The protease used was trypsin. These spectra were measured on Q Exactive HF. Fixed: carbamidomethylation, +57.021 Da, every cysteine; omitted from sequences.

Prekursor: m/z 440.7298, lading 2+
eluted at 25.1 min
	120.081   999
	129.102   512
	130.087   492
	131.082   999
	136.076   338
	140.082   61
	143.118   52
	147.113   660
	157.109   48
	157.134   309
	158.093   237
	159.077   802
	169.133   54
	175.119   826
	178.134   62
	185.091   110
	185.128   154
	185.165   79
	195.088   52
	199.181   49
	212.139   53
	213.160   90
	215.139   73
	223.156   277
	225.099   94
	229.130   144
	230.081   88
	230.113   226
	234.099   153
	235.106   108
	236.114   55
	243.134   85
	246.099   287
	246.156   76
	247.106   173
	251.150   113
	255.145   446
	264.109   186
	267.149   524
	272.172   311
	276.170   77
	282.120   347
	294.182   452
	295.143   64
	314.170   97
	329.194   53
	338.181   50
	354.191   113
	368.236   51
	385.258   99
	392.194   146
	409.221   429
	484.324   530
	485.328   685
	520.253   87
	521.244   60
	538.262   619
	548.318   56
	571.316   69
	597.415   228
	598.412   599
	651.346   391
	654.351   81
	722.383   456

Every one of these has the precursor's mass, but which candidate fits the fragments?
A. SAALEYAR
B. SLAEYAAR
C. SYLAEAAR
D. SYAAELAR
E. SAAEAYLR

A - SAALEYAR.

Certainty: 99%
Peak annotations:
a_2: 131.082
y_1: 175.119
b_2: 159.077
y_4: 538.262
y_6: 722.383
y_3: 409.221
y_5: 651.346
Y immonium: 136.076
y_1-17: 158.093
b_3: 230.113
y_3-17: 392.194
y_2-17: 229.130
int ALE: 314.170
y_4-18: 520.253
y_2: 246.156
y_1-18: 157.109